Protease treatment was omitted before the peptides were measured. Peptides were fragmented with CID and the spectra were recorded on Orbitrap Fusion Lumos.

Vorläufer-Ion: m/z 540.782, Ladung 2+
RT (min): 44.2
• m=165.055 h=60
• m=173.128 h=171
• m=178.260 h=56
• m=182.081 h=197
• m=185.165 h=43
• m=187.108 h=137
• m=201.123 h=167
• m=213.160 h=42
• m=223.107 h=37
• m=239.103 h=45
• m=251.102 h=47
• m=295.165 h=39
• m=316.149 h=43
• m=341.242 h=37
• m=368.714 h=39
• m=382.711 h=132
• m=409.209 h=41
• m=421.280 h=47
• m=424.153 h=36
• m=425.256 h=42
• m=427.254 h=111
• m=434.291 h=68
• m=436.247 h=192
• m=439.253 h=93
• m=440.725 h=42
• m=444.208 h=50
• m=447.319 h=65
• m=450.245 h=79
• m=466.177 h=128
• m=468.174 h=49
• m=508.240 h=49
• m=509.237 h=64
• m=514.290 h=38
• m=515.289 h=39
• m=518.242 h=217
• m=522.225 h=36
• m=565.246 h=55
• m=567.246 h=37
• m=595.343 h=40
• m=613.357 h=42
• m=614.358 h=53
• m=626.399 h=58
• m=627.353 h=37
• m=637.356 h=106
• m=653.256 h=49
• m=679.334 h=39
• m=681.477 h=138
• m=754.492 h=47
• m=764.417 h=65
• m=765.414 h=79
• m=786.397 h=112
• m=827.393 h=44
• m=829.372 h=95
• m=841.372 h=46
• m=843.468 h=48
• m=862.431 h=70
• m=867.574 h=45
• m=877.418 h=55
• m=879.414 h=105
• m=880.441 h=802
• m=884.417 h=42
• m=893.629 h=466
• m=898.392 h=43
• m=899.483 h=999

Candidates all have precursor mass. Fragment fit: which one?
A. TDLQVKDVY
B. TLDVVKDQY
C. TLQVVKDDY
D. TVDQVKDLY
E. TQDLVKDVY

The answer is D, TVDQVKDLY. A count of matched b and y ions gives 3 for A, 3 for B, 3 for C, 12 for D and 4 for E.

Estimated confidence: 99%
Explained peaks:
173.128 → a2
182.081 → y1
201.123 → b2
295.165 → y2
316.149 → b3
440.725 → y7 2+
444.208 → b4
450.245 → b8 2+
637.356 → y5
765.414 → y6
786.397 → b7
862.431 → y7-H2O
880.441 → y7
899.483 → b8